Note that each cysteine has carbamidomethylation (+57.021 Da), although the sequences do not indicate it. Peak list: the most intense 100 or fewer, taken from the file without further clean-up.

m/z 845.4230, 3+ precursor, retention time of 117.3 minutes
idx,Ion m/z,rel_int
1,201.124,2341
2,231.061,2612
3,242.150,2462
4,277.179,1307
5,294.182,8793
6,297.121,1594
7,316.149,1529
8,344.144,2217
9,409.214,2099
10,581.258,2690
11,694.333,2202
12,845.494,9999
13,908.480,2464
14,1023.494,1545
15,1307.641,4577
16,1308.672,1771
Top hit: DDIQGQLDTLKGQVDTLLGDDFK (0.90)
Monoisotopic mass: 2533.2548 Da; Mass error: -3.0 ppm; Share of listed intensity explained: 66%; Cleavages seen: 9 of 22; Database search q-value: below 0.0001; Precursor neutral mass: 2533.247 Da; Order taken from the database: Q4-K11, G12-V14, T16-L17, G19-D20, F22-K23
Annotation: 294.182 [y2] | 409.214 [y3] | 581.258 [y5] | 694.333 [y6] | 908.480 [y8] | 1023.494 [y9] | 1307.641 [y12] | 231.061 [b2] | 344.144 [b3] | 316.149 [a3] | 242.150 [int. IQ]

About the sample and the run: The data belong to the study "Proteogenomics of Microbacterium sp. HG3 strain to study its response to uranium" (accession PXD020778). The sample was taken from Microbacterium sp. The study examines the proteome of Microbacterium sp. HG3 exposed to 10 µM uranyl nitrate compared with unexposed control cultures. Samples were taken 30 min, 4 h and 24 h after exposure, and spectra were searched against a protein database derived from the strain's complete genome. Conditions of this sample: strain: HG3. The peptides result from digestion with trypsin. Source instrument: Q Exactive HF.